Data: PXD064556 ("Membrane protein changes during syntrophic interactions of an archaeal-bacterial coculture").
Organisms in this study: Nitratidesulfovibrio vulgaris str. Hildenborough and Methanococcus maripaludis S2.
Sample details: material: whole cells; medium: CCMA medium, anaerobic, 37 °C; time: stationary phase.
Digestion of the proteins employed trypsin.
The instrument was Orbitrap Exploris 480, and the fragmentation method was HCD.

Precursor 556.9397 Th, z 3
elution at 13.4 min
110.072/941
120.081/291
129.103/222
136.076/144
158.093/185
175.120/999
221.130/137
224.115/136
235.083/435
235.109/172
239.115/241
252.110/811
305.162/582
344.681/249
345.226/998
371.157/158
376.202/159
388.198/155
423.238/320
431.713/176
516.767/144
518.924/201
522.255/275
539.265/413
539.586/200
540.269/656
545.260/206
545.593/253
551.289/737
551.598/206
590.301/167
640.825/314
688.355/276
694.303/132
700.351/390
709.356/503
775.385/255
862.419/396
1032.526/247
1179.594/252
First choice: NHHTFGLSSHQFTR (almost certain)
PTMs: none; Precursor error: +3.3 ppm; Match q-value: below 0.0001
Annotated peaks:
110.072/941 "imm(H)"
120.081/291 "imm(F)"
129.103/222 "none"
136.076/144 "none"
158.093/185 "y1-NH3"
175.120/999 "y1"
221.130/137 "none"
224.115/136 "a2"
235.083/435 "b2-NH3"
235.109/172 "none"
239.115/241 "int(HT)"
252.110/811 "b2"
305.162/582 "none"
344.681/249 "y5++"
345.226/998 "none"
371.157/158 "b3-H2O"
376.202/159 "none"
388.198/155 "y6++"
423.238/320 "y3"
431.713/176 "y7++"
516.767/144 "y9++"
518.924/201 "y13+++"
522.255/275 "none"
539.265/413 "none"
539.586/200 "none"
540.269/656 "none"
545.260/206 "none"
545.593/253 "none"
551.289/737 "none"
551.598/206 "none"
590.301/167 "y10++"
640.825/314 "y11++"
688.355/276 "y5"
694.303/132 "b6"
700.351/390 "y12-H2O++"
709.356/503 "y12++"
775.385/255 "y6"
862.419/396 "y7"
1032.526/247 "y9"
1179.594/252 "y10"